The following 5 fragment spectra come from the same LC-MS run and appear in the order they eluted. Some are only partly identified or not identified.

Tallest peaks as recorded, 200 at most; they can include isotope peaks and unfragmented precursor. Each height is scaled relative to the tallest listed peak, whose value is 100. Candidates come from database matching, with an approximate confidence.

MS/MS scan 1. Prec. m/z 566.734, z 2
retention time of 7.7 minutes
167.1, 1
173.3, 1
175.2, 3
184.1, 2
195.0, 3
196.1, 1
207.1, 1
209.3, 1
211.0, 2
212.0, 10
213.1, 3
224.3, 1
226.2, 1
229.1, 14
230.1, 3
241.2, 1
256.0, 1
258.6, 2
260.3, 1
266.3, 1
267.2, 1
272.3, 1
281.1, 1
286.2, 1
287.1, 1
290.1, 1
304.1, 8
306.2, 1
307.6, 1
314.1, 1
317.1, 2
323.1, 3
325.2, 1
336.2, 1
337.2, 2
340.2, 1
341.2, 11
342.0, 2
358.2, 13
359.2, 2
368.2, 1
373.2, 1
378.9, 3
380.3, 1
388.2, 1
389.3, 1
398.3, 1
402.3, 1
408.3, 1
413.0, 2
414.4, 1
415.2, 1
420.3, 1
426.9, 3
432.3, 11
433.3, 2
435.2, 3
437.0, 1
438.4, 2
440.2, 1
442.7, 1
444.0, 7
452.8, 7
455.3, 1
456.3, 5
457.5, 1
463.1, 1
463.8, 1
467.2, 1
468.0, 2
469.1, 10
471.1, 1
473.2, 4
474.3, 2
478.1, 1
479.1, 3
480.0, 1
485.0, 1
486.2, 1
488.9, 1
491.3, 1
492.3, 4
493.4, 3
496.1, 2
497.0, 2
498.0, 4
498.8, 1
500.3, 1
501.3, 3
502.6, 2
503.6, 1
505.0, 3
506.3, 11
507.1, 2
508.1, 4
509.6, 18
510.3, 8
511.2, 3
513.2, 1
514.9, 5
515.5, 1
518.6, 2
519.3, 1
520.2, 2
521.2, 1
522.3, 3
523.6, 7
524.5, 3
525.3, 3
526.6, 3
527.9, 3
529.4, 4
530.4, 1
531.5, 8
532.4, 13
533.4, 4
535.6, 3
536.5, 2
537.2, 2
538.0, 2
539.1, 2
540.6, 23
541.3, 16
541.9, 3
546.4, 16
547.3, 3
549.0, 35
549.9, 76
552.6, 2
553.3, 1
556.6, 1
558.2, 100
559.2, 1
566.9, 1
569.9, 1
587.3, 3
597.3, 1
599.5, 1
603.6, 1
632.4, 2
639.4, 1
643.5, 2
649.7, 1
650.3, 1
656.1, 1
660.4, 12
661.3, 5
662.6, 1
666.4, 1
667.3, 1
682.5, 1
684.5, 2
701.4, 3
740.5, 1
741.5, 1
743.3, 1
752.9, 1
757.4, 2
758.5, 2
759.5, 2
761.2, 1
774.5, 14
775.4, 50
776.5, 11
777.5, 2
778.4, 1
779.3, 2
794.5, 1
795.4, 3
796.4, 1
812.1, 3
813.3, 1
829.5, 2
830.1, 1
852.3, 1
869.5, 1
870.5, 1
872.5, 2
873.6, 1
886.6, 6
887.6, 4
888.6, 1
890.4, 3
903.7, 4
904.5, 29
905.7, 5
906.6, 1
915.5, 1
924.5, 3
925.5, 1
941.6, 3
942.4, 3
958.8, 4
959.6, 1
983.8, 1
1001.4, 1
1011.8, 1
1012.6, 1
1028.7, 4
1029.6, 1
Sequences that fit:
1. NNEN[+0.9840]NNQER - 0.95
Bonds covered: 7 of 8 | Observed mass: 1131.453 Da
Annotation: 175.2 y1, 212.0 b2-NH3, 229.1 b2, 304.1 y2, 341.2 b3-NH3, 358.2 b3, 359.2 b3 iso1, 432.3 y3, 433.3 y3 iso1, 456.3 b4-NH3, 473.2 b4, 546.4 y4, 547.3 y4 iso1, 558.2 prec-H2O++, 587.3 b5, 660.4 y5, 661.3 y5 iso1, 701.4 b6, 757.4 y6-H2O, 775.4 y6, 776.5 y6 iso1, 829.5 b7, 904.5 y7, 905.7 y7 iso1

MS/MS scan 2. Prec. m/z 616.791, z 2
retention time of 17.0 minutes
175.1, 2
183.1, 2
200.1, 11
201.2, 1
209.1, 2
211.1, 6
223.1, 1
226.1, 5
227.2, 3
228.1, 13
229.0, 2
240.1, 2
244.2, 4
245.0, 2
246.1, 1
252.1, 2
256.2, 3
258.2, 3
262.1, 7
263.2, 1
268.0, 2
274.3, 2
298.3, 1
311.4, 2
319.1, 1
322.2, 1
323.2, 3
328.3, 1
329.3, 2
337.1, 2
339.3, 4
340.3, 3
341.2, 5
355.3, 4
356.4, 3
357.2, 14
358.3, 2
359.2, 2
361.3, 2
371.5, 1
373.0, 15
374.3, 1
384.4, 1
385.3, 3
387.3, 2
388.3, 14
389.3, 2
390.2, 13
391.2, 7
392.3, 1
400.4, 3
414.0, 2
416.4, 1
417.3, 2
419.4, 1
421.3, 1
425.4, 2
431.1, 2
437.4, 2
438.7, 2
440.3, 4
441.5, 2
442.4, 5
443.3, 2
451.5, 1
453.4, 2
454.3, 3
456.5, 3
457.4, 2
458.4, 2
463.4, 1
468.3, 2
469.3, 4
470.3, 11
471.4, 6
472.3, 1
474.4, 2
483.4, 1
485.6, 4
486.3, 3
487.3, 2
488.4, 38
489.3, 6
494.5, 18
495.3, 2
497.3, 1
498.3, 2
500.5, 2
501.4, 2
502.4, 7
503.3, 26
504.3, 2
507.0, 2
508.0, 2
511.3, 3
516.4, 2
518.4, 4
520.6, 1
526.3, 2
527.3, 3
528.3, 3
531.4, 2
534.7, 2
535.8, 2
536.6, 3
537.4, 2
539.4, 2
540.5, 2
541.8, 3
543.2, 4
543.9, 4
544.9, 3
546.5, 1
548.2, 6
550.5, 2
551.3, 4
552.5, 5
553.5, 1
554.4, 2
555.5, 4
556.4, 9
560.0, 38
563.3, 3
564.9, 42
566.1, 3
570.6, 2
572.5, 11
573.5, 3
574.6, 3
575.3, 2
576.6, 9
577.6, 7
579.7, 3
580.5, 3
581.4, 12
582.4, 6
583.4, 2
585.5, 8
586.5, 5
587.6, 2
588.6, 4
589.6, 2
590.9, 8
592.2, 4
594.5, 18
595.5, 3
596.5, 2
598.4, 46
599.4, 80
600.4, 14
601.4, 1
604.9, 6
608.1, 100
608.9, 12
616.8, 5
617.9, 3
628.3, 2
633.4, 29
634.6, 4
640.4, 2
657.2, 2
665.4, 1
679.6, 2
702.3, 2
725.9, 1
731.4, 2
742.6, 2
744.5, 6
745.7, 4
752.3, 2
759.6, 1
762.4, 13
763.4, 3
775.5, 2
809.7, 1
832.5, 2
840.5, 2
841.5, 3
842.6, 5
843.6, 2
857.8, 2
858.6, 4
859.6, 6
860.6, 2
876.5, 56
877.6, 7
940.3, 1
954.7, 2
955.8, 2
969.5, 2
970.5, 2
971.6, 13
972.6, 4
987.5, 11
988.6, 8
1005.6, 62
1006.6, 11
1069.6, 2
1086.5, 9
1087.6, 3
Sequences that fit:
1. NLENEGK[+57.0215]EDK - 0.90
Bonds covered: 9 of 9 | Observed mass: 1231.567 Da
Annotation: 200.1 a2, 228.1 b2, 262.1 y2, 329.3 a3, 339.3 b3-H2O, 357.2 b3, 358.3 b3 iso1, 373.0 y6-H2O++, 453.4 b4-H2O, 454.3 b4-NH3, 494.5 y8-H2O++, 503.3 y8++, 560.0 y9++, 576.6 y4, 608.1 prec-H2O++, 633.4 y5, 634.6 y5 iso1, 762.4 y6, 763.4 y6 iso1, 842.6 b7, 843.6 b7 iso1, 876.5 y7, 877.6 y7 iso1, 971.6 b8, 972.6 b8 iso1, 987.5 y8-H2O, 988.6 y8-H2O iso1, 1005.6 y8, 1006.6 y8 iso1, 1086.5 b9, 1087.6 b9 iso1

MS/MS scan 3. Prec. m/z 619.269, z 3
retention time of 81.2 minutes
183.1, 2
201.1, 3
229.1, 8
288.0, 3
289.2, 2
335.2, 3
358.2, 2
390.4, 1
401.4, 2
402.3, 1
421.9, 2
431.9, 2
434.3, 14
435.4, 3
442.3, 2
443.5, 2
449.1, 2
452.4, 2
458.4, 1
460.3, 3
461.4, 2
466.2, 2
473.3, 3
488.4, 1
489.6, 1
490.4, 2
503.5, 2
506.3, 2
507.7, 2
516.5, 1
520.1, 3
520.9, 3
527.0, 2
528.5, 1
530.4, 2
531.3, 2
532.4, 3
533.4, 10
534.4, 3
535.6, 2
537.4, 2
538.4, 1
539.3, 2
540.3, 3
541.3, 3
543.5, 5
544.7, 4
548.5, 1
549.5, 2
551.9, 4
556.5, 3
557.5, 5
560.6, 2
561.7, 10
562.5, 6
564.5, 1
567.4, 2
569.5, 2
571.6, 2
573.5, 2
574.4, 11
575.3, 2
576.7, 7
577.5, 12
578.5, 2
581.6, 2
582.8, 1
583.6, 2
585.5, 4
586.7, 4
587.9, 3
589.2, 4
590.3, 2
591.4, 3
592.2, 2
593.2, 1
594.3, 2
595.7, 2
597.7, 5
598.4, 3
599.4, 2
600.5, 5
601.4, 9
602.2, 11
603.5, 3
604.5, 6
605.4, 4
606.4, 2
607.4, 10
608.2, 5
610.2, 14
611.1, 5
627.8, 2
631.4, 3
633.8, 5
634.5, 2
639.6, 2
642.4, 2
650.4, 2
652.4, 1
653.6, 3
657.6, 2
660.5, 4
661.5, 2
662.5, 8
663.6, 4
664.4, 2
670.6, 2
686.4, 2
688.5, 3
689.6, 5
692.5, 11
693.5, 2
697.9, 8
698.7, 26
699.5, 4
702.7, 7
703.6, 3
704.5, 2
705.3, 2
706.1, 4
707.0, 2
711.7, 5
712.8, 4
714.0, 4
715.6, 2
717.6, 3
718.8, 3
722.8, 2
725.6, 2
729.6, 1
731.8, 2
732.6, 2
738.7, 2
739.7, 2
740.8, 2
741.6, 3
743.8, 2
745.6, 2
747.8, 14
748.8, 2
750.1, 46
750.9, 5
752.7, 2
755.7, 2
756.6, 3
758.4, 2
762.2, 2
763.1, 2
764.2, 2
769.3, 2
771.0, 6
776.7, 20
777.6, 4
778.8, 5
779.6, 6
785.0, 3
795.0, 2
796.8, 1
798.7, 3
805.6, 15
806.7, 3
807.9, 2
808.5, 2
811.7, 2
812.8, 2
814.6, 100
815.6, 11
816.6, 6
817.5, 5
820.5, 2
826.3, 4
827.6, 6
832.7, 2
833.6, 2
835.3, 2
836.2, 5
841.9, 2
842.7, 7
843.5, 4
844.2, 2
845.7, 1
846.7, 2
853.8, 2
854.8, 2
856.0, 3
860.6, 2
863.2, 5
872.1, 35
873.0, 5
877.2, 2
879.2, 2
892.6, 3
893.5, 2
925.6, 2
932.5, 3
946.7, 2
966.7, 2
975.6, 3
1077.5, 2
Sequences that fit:
1. LDEN[+0.9840]GRFMDDEVVC[+57.0215]R - 0.95
Bonds covered: 8 of 14 | Observed mass: 1854.785 Da
Annotation: 229.1 b2, 335.2 y2, 434.3 y3, 435.4 y3 iso1, 530.4 b5, 533.4 y4, 534.4 y4 iso1, 662.5 y5 or b11++, 692.5 y11++, 750.1 y12++, 805.6 y13-H2O++, 814.6 y13++, 872.1 y14++

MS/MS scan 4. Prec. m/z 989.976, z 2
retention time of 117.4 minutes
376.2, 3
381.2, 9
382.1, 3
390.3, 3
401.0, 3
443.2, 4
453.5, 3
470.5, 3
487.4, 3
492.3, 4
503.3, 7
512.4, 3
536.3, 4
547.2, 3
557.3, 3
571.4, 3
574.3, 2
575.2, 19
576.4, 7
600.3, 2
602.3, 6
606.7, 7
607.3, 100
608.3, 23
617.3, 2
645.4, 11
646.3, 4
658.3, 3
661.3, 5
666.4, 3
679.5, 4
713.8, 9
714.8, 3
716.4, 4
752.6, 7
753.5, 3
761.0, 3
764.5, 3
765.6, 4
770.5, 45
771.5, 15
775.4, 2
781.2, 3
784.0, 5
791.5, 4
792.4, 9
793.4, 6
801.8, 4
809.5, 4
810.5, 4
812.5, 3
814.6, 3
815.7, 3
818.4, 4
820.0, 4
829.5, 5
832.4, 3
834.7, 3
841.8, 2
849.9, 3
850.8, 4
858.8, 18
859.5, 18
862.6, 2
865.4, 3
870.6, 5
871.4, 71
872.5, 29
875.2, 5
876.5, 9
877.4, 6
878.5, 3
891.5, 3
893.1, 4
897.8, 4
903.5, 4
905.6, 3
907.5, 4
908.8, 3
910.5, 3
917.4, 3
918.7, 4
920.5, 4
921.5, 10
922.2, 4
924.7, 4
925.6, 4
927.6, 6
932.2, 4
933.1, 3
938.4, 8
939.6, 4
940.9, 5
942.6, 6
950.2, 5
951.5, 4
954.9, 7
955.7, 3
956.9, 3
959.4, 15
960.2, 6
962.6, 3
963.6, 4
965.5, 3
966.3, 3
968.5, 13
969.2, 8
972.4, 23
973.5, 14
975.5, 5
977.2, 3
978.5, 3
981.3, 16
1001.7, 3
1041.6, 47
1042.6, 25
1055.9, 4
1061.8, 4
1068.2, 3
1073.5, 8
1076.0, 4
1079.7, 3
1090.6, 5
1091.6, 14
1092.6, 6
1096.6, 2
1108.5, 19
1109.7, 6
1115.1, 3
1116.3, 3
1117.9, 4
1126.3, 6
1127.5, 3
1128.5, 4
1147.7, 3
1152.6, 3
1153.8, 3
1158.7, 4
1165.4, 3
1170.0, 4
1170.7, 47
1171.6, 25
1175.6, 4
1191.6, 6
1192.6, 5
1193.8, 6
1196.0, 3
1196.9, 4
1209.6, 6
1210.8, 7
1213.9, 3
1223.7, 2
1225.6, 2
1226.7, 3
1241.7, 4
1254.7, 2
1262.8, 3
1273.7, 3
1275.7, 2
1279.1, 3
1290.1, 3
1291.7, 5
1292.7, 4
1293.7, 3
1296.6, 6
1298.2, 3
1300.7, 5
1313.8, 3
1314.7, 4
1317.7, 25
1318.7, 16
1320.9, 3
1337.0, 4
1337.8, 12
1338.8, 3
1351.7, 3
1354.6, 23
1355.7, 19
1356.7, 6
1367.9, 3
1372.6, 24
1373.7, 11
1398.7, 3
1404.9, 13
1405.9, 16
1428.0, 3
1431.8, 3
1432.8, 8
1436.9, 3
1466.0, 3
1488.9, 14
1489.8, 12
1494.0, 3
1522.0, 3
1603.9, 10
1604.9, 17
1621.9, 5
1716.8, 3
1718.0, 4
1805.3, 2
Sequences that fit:
1. VYLN[+0.9840]GNFEGITYPESFK - 0.80
2. VYLNGN[+0.9840]FEGITYPESFK - 0.15
Observed mass: 1977.937 Da
Annotation (top candidate): 376.2 b3, 381.2 y3, 382.1 y3 iso1, 492.3 y4-H2O, 607.3 y5, 608.3 y5 iso1, 645.4 b6-NH3, 646.3 b6-NH3 iso1, 770.5 y6, 771.5 y6 iso1, 792.4 b7-NH3, 809.5 b7, 858.8 y15++, 871.4 y7, 872.5 y7 iso1, 920.5 b8-H2O, 921.5 b8-NH3, 938.4 b8, 981.3 prec-H2O++, 1041.6 y9, 1042.6 y9 iso1, 1090.6 b10-H2O, 1091.6 b10-NH3, 1092.6 b10-NH3 iso1, 1108.5 b10, 1109.7 b10 iso1, 1152.6 y10-H2O, 1170.7 y10, 1171.6 y10 iso1, 1191.6 b11-H2O, 1209.6 b11, 1317.7 y11, 1318.7 y11 iso1, 1354.6 b12-H2O, 1355.7 b12-H2O iso1, 1372.6 b12, 1373.7 b12 iso1, 1431.8 y12, 1488.9 y13, 1489.8 y13 iso1, 1603.9 y14, 1716.8 y15, 1718.0 y15 iso1

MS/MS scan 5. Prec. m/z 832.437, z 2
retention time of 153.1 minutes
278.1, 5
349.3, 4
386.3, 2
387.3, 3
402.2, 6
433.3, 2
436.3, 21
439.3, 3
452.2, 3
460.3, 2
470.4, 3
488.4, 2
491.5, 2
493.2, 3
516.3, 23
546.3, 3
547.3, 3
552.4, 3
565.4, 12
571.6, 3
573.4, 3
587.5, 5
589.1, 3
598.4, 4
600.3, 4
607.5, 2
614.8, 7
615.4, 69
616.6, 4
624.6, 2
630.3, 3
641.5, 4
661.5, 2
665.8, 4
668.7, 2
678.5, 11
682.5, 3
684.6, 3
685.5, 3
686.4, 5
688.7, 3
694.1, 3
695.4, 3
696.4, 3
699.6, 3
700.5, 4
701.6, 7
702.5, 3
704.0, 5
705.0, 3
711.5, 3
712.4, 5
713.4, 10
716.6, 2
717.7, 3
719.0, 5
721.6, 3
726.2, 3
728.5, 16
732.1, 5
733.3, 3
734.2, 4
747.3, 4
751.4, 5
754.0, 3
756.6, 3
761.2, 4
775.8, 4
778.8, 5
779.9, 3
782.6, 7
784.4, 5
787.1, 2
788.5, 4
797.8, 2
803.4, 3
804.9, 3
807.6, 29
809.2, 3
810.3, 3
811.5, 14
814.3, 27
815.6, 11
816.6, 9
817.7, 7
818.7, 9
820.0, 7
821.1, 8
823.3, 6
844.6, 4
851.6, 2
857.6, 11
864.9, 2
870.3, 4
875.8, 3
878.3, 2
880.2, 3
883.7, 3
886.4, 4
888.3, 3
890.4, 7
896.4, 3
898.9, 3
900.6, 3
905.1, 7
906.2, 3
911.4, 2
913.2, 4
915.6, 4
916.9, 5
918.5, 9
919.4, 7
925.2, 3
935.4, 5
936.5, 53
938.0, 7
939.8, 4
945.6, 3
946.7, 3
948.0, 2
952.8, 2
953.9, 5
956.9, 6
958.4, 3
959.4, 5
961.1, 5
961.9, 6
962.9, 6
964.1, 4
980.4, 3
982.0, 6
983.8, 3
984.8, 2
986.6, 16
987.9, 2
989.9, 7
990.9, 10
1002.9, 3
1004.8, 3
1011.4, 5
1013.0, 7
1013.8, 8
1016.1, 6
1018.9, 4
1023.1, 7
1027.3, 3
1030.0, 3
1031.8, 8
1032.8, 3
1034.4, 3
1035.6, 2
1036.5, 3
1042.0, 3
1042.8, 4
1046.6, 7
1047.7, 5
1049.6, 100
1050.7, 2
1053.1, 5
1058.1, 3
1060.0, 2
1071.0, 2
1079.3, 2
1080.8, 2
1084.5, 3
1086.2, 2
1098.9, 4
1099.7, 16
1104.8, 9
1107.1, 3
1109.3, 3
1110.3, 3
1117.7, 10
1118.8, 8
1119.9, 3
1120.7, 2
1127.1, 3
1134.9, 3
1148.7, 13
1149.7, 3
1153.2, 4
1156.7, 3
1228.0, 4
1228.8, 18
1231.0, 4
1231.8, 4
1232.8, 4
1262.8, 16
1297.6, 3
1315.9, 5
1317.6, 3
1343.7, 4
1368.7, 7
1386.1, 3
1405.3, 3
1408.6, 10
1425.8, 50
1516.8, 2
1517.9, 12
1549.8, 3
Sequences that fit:
1. [+26.0157]-VIYNVIEEIESAMK - 0.85
2. none of these - 0.15
Bonds covered: 11 of 13 | Observed mass: 1662.859 Da
Annotation: 349.3 y3, 436.3 y4, 488.4 a4, 516.3 b4, 565.4 y5, 587.5 a5, 598.4 b5-NH3, 615.4 b5, 616.6 b5 iso1, 678.5 y6, 711.5 b6-NH3, 713.4 y12++, 728.5 b6, 807.6 y7, 857.6 b7, 918.5 y8-H2O, 936.5 y8, 986.6 b8, 1049.6 y9, 1050.7 y9 iso1, 1099.7 b9, 1148.7 y10, 1149.7 y10 iso1, 1228.8 b10, 1262.8 y11, 1315.9 b11, 1425.8 y12, 1517.9 b13

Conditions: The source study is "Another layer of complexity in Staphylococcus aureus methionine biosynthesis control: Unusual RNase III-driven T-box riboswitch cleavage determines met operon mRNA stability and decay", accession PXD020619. Sample: Staphylococcus aureus subsp. aureus str. Newman. Protease: trypsin. The fragments were produced by CID. MS2 resolution: low (0.5 m/z tolerance).